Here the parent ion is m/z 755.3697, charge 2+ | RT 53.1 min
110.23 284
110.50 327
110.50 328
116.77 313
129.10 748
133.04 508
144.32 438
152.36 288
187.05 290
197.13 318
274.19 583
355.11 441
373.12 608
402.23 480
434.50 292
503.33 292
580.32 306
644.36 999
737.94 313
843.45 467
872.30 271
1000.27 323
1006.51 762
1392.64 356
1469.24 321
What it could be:
  ETC(cam)IYAQPESIAK (confidence 0.90)
Mods: carbamidomethylation on C3
Formula: C65H104N16O23S
Precursor error: +4.5 ppm
From protein: Collagen, type I, alpha 2 (COL1A2, A0A671TPX8)
Protein positions: 1187-1199
Observed mass: 1508.725 Da
Order not shown by the fragments: E1-I4, A6-Q7, P8-K13
Fragment assignments: 129.10 y1-H2O | 133.04 Imm-C(cam) | 373.12 b3-H2O | 644.36 y6 | 843.45 y8 | 1006.51 y9

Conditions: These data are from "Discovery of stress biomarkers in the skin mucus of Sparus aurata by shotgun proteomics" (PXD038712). Sample origin: Sparus aurata. Skin mucus diluted, solubilised with DTT/EDTA buffer, cleaned up with a 2D clean-up kit, SP3 preparation, trypsin/LysC digestion; nanoLC C18 (50 cm) on Q Exactive, positive DDA top-10 HCD. Cleavage enzyme: trypsin. Tandem mass spectra were obtained on Q Exactive.